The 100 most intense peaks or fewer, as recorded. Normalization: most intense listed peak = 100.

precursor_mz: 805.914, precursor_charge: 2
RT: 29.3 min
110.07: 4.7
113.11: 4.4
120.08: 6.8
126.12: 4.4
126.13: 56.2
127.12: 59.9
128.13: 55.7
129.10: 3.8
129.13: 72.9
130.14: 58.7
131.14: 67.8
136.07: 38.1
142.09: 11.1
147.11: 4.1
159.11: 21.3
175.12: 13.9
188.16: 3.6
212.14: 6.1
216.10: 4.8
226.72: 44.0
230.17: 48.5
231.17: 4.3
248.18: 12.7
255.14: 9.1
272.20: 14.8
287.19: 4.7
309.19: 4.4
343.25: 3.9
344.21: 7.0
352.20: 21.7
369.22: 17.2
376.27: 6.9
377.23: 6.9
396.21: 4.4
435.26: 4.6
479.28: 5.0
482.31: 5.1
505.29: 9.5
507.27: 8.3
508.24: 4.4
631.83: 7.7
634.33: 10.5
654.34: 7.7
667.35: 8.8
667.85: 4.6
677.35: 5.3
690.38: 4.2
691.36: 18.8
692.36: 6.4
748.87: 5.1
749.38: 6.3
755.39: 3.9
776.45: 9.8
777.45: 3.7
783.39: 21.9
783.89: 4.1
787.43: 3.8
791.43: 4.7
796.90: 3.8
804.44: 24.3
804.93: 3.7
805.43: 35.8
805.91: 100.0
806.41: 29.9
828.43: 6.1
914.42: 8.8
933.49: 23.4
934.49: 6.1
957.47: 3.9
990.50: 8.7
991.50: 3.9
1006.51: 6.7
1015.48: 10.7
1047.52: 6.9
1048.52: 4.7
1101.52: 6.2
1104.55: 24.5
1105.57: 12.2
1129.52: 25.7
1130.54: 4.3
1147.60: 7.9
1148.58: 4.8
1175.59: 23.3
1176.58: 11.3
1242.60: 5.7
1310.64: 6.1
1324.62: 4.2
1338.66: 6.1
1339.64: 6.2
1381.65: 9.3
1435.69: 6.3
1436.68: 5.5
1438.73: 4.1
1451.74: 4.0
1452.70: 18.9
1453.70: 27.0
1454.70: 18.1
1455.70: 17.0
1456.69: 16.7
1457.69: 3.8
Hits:
1. [TMT6plex]-GGYFEMTNLPPR (confidence 65%)
2. [TMT6plex]-GGYFEMTNIPPR (confidence 35%)
Identified fragments (top candidate): 120.08: F immonium, 126.12: reporter ion, 126.13: reporter ion, 127.12: reporter ion, 128.13: reporter ion, 129.13: reporter ion, 130.14: reporter ion, 131.14: reporter ion, 136.07: Y immonium, 175.12: y1+, 230.17: whole tag, 231.17: whole tag 13C, 255.14: y2-NH3+, 287.19: b1+, 344.21: b2+, 352.20: y3-NH3+, 369.22: y3+, 479.28: a3+, 482.31: y4+, 507.27: b3+, 654.34: b4+, 755.39: a5+, 783.39: b5+, 796.90: parent-H2O++, 805.91: parent++, 806.41: parent++ 13C, 828.43: y7+, 914.42: b6+, 957.47: y8+, 1015.48: b7+, 1101.52: a8+, 1104.55: y9+, 1105.57: y9+ 13C, 1129.52: b8+, 1130.54: b8+ 13C, 1242.60: b9+, 1324.62: y11+, 1339.64: b10+

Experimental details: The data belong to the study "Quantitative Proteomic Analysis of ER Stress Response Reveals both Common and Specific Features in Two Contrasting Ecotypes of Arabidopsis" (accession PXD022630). The sample comes from Arabidopsis thaliana. Experimental condition: material: whole seedlings. Cleaved with trypsin. Peptides were fragmented with HCD and the spectra were recorded on Q Exactive.